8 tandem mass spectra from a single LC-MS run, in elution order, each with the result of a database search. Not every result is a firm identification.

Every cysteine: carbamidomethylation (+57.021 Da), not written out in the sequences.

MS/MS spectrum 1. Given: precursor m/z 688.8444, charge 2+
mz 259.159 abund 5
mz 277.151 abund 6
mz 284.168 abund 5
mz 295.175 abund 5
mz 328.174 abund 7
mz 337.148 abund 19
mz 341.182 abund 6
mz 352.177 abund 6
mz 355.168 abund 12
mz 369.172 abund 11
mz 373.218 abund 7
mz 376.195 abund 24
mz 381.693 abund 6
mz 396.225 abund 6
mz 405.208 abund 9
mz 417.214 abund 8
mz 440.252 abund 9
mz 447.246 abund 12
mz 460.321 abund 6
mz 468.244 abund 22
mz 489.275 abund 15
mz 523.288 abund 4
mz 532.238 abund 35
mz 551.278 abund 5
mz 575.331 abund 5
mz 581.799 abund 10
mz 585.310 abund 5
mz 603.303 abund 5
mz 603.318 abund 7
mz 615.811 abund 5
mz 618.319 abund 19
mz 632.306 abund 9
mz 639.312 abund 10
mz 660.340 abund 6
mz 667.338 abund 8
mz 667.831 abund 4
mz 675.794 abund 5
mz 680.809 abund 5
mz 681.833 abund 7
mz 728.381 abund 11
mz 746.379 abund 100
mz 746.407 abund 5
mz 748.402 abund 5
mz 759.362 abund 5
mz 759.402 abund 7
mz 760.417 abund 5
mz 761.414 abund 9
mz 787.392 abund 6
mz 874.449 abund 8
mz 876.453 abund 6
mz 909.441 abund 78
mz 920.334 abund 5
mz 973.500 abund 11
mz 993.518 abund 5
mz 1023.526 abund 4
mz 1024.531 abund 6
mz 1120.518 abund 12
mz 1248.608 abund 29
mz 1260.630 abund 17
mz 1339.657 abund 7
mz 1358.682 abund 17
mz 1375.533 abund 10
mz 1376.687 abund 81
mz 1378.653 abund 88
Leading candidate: VDGT(-h2o)LYGAELGGSR
How sure: likely, 70%
Runners-up: VD(-h2o)GTLYGAELGGSR - unlikely, 20%
Localization is not certain.
Protein's organism: Caulobacter vibrioides
Fragment assignments for the leading candidate: b(4)-H2O 337.148 | b(4) 355.168 | y(4) 376.195 | int. GT(-h2o)LY 417.214 | a(5) 440.252 | b(5) 468.244 | y(5) 489.275 | y(12)++ 581.799 | y(6) 618.319 | y(13)++ 639.312 | y(8)-H2O 728.381 | y(8) 746.379 | b(8) 759.362 | y(9) 909.441 | prec 1376.687

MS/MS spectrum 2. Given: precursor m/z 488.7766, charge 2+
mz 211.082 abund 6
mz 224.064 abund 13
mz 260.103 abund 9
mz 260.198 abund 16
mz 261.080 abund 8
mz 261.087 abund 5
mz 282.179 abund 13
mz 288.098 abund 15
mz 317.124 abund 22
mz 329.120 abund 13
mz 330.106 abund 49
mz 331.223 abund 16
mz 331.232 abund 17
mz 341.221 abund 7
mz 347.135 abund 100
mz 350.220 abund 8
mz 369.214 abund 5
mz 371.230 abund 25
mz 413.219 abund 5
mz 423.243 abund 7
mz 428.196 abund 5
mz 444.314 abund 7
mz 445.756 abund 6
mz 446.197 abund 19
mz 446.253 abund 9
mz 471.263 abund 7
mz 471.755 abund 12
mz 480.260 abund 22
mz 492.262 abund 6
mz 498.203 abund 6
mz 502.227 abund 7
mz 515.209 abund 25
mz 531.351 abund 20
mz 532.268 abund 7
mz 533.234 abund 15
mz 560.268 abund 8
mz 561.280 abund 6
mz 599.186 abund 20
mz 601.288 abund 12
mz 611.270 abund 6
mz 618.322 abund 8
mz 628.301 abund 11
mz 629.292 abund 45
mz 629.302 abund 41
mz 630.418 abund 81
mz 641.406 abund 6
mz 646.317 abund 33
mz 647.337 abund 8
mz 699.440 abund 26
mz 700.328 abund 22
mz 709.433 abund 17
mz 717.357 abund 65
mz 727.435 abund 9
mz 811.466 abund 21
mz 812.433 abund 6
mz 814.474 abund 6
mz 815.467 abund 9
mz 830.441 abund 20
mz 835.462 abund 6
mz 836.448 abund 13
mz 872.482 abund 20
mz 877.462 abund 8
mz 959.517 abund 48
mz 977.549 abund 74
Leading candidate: NYS(-h2o)VSLALK
How sure: probable, 90%
Runners-up: n/a
Explained intensity: 56%; Bond coverage: 7 of 8; Protein's organism: Caulobacter vibrioides
Fragment assignments: b(2)-H2O 260.103 | y(2) 260.198 | b(2)-NH3 261.087 | b(3)-H2O 329.120 | b(3)-NH3 330.106 | y(3) 331.232 | y(7)-H2O++ 341.221 | b(3) 347.135 | y(7)++ 350.220 | int. S(-h2o)VSL 369.214 | int. VSLA 371.230 | y(8)-NH3++ 423.243 | b(4)-H2O 428.196 | y(4) 444.314 | b(4) 446.197 | prec-NH3++ 480.260 | y(5) 531.351 | b(5) 533.234 | a(6) 618.322 | b(6)-H2O 628.301 | b(6)-NH3 629.292 | y(6) 630.418 | b(6) 646.317 | y(7) 699.440 | b(7)-NH3 700.328 | b(7) 717.357 | b(8)-H2O 812.433 | b(8) 830.441

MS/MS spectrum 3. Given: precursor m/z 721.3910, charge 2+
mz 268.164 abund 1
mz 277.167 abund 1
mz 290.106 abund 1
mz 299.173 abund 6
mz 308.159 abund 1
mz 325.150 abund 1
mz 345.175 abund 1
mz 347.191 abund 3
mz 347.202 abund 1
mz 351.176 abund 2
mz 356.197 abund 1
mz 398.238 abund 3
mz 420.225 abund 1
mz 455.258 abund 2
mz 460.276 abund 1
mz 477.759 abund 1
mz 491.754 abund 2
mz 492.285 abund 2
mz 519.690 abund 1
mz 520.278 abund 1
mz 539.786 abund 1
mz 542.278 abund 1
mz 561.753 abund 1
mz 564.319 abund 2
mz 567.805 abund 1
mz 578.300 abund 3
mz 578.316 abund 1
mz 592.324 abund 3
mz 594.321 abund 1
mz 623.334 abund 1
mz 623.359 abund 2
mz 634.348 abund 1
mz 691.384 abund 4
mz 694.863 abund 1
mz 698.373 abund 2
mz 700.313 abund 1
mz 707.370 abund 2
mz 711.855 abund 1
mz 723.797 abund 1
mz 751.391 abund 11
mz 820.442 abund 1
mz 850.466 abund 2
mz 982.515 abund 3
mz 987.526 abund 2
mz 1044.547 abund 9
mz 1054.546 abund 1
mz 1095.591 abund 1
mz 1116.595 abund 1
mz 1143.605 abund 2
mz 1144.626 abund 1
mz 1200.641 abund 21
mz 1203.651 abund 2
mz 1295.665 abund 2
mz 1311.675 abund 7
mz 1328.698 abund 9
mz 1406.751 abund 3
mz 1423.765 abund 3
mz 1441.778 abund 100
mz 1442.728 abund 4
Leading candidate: IQGVGHVGAYLAEK
How sure: confident, 99%
Runners-up: n/a
Explained intensity: 79%; Bond coverage: 11 of 13; Protein's organism: Caulobacter vibrioides
Fragment assignments: b(3) 299.173 | y(3) 347.191 | int. GVGH 351.176 | b(4) 398.238 | b(5) 455.258 | y(4) 460.276 | b(10)++ 491.754 | b(11)-NH3++ 539.786 | a(6) 564.319 | b(6) 592.324 | y(5) 623.334 | b(7) 691.384 | y(7) 751.391 | y(8) 850.466 | b(10) 982.515 | y(9) 987.526 | y(10) 1044.547 | b(11) 1095.591 | y(11) 1143.605 | y(12) 1200.641 | b(13) 1295.665 | y(13)-NH3 1311.675 | y(13) 1328.698 | prec 1441.778

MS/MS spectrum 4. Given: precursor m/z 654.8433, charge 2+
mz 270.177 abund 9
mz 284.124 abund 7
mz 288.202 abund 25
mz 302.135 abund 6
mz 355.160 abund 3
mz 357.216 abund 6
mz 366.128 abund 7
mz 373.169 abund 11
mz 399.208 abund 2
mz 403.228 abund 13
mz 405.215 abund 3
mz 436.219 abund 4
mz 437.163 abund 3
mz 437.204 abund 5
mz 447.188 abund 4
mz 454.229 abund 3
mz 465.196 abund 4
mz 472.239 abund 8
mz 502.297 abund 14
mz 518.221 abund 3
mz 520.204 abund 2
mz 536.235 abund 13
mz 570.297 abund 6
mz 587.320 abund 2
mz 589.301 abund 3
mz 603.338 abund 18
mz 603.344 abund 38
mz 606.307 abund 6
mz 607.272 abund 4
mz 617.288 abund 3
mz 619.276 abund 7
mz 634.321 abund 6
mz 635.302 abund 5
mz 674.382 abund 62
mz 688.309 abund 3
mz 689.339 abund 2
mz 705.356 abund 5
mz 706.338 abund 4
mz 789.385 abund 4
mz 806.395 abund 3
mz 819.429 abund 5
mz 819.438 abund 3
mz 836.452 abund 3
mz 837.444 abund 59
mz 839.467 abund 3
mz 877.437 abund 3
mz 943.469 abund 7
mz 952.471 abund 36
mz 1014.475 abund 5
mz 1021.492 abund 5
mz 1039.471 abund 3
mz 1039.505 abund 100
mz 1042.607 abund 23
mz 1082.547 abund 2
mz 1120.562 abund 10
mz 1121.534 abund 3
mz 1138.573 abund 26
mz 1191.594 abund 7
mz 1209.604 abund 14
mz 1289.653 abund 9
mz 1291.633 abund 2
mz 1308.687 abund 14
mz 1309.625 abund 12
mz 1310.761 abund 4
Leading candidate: VAVSDYATVDLR
How sure: confident, 99%
Runners-up: n/a
Explained intensity: 71%; Bond coverage: 10 of 11; Protein's organism: Caulobacter vibrioides
Fragment assignments: b(3) 270.177 | int. VSD-H2O 284.124 | y(2) 288.202 | int. VSD 302.135 | b(4) 357.216 | int. SDY 366.128 | int. AVSD 373.169 | y(3) 403.228 | int. SDYA 437.163 | b(5)-H2O 454.229 | int. VSDY 465.196 | b(5) 472.239 | y(4) 502.297 | y(5) 603.344 | b(6)-H2O 617.288 | b(6) 635.302 | y(6) 674.382 | b(7) 706.338 | y(7)-H2O 819.438 | y(7) 837.444 | y(8) 952.471 | b(10) 1021.492 | y(9) 1039.505 | y(10)-H2O 1120.562 | y(10)-NH3 1121.534 | y(10) 1138.573 | y(11)-H2O 1191.594 | y(11) 1209.604

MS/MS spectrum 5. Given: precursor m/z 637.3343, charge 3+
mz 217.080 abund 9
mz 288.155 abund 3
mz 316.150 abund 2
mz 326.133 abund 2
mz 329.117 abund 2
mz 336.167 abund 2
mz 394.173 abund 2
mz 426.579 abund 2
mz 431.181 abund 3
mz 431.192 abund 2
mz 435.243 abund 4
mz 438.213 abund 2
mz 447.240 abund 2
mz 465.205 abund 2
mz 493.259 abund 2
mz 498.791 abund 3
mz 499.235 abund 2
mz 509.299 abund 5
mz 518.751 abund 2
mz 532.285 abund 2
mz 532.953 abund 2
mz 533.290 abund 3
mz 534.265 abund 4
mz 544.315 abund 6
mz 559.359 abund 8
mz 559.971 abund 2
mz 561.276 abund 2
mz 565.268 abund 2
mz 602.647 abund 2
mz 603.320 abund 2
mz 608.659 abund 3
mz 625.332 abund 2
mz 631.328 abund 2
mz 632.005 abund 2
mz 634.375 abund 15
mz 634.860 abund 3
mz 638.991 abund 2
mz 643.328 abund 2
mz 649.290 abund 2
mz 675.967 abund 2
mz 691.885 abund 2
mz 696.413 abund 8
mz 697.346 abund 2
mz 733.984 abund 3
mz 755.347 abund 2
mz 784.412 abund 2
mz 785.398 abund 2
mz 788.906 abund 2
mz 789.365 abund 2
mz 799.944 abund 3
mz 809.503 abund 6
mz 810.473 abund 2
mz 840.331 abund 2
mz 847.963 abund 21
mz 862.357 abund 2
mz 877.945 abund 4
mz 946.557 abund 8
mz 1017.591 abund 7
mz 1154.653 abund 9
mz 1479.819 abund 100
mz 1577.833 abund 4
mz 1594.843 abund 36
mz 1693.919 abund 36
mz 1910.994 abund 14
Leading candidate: SEVDPDLHAHLHGLITR
How sure: confident, 99%
Runners-up: n/a
Explained intensity: 68%; Bond coverage: 11 of 16; Protein's organism: Caulobacter vibrioides
Fragment assignments: b(2) 217.080 | a(3) 288.155 | b(3) 316.150 | b(4) 431.181 | y(9)++ 509.299 | y(14)+++ 532.285 | int. PDLHA 534.265 | y(5) 559.359 | prec-H2O+++ 631.328 | y(11)++ 634.375 | y(12)++ 691.885 | y(6) 696.413 | y(14)-H2O++ 788.906 | y(7) 809.503 | y(8) 946.557 | y(9) 1017.591 | y(10) 1154.653 | y(13) 1479.819 | y(14)-NH3 1577.833 | y(14) 1594.843 | y(15) 1693.919

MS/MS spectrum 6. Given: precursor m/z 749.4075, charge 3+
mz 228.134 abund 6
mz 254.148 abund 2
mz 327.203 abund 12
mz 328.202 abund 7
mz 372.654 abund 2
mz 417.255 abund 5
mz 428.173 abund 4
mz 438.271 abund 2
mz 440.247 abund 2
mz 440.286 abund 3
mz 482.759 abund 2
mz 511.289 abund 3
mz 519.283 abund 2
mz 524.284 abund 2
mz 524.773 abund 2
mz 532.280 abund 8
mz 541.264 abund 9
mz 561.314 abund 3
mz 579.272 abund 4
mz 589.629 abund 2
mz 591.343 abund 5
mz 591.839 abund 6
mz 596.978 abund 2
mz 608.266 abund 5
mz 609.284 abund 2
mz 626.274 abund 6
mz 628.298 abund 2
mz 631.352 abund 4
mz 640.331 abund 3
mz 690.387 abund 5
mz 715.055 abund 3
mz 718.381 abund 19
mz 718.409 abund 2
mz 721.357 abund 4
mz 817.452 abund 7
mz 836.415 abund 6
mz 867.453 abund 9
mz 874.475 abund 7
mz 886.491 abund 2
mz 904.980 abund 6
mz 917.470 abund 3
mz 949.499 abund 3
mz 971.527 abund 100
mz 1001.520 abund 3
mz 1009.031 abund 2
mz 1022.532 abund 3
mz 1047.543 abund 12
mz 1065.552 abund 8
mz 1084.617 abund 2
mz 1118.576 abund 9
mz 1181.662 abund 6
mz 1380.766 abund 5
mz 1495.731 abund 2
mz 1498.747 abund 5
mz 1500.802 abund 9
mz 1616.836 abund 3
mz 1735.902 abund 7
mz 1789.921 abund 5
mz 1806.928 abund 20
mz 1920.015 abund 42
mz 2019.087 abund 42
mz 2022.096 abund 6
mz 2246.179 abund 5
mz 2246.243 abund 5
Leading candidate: NIVIATGS(-h2o)EPTPLPGVSVDNKR
How sure: possible, 40%
Runners-up: NIVIATGSE(-h2o)PTPLPGVSVDNKR - unlikely, 25%; NIVIAT(-h2o)GSEPTPLPGVSVDNKR - unlikely, 20%
Localization is not certain.
Protein's organism: Caulobacter vibrioides
Fragment assignments for the leading candidate: b(2) 228.134 | int. PGV 254.148 | b(3) 327.203 | y(3) 417.255 | int. PGVSV 440.247 | b(4) 440.286 | y(4) 532.280 | y(11)++ 591.343 | y(5) 631.352 | y(13)++ 690.387 | y(6) 718.381 | y(7) 817.452 | b(9) 867.453 | y(8) 874.475 | y(9) 971.527 | y(20)-NH3++ 1001.520 | b(11)-H2O 1047.543 | b(11) 1065.552 | y(10) 1084.617 | y(11) 1181.662 | y(16)-H2O 1616.836 | y(17) 1735.902 | y(18)-NH3 1789.921 | y(18) 1806.928 | y(19) 1920.015 | y(20) 2019.087

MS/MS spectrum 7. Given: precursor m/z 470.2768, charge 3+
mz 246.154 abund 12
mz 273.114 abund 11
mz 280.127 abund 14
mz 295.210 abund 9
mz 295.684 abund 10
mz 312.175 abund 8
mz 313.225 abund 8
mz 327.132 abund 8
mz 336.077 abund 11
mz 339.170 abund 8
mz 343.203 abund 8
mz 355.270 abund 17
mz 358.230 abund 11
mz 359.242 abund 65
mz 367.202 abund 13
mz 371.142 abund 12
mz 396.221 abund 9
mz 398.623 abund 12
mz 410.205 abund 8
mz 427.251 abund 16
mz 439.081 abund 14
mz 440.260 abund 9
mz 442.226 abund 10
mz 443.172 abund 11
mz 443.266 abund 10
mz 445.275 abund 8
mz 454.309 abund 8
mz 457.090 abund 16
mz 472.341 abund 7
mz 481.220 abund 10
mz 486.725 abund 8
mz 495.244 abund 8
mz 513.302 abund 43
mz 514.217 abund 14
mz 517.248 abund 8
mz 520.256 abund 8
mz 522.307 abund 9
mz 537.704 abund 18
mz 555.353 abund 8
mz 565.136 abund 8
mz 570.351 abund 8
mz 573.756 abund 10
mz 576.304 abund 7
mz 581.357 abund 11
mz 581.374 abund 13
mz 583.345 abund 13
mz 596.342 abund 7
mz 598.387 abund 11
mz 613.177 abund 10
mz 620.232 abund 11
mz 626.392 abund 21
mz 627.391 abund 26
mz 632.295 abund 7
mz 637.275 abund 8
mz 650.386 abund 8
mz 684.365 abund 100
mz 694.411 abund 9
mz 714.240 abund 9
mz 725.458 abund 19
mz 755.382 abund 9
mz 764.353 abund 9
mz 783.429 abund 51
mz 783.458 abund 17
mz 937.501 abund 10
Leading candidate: AKLEALVDD(-h2o)LIAR
How sure: possible, 45%
Runners-up: AKLEALVD(-h2o)DLIAR - possible, 45%
Localization is not certain.
Protein's organism: Caulobacter vibrioides
Fragment assignments for the leading candidate: y(2) 246.154 | b(3)-H2O 295.210 | b(3) 313.225 | y(3) 359.242 | b(5) 513.302 | y(11)-H2O++ 596.342 | b(6) 626.392 | y(6) 684.365 | b(7) 725.458 | y(7) 783.429 | b(9) 937.501

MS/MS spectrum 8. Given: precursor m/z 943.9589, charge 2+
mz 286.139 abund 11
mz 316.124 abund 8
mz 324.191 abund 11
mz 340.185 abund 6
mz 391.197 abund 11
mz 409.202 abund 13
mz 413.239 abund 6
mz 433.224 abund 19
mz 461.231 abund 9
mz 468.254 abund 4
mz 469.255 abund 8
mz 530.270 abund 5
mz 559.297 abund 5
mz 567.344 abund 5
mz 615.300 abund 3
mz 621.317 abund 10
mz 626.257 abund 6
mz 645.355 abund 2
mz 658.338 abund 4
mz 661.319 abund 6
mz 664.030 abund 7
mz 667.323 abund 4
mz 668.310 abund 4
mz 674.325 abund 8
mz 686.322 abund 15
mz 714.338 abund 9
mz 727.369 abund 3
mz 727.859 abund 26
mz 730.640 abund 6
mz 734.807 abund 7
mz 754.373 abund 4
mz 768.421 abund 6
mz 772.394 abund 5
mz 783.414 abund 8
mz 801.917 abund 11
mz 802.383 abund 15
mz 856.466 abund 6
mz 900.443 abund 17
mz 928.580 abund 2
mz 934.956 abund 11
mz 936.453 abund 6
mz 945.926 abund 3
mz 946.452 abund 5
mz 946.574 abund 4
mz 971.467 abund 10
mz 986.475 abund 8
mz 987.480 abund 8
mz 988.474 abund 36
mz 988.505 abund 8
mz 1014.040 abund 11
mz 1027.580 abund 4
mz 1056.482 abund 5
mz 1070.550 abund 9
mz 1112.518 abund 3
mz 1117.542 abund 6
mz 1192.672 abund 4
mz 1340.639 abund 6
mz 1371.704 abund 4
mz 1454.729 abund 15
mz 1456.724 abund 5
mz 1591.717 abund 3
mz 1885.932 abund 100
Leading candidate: VGEFPELQGIMGGYYAR
How sure: probable, 85%
Runners-up: n/a
Explained intensity: 24%; Bond coverage: 7 of 16; Protein's organism: Caulobacter vibrioides
Fragment assignments: b(3) 286.139 | int. PEL 340.185 | b(5) 530.270 | y(6) 686.322 | y(13)++ 727.859 | b(7)-H2O 754.373 | b(7) 772.394 | b(8) 900.443 | prec-H2O++ 934.956 | y(9) 987.480 | b(10) 1070.550 | y(12)-NH3 1340.639 | y(13) 1454.729

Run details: Species: Caulobacter vibrioides NA1000. The enzyme used for digestion was trypsin. MS/MS acquired on timsTOF Pro.